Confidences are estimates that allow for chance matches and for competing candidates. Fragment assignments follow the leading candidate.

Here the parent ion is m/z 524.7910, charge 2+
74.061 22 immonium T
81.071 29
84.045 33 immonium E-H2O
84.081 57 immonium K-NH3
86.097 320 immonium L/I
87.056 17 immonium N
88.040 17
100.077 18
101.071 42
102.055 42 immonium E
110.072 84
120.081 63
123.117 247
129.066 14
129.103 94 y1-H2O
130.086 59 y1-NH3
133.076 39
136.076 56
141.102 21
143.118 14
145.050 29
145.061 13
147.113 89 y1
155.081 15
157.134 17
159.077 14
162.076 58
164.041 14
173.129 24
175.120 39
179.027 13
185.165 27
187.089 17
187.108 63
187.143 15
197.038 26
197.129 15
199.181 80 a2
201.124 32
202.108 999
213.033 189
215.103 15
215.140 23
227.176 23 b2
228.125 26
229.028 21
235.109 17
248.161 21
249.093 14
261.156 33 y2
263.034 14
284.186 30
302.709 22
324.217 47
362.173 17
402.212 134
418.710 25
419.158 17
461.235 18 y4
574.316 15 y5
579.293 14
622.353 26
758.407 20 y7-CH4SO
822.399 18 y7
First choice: ILTM(+15.99)IAENK
Estimated confidence: 99%
Theoretical neutral mass: 1047.5634 Da; Mass error: +3.8 ppm; Bonds covered: 5 of 8; Protein match: PH domain-containing protein (pkhm-2, A0A8S4QCL7); Protein's organism: Caenorhabditis elegans; Measured neutral mass: 1047.567 Da

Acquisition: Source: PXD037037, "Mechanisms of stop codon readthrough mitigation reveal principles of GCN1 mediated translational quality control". The study covers Caenorhabditis elegans and Homo sapiens. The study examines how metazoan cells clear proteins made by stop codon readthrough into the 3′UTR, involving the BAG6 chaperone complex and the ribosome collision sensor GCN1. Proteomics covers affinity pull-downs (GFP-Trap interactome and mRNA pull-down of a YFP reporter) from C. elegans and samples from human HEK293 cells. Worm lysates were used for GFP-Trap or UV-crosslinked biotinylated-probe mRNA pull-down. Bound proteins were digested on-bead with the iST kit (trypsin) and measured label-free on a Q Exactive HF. The digesting enzyme was trypsin. Data were collected with HCD fragmentation on Q Exactive HF.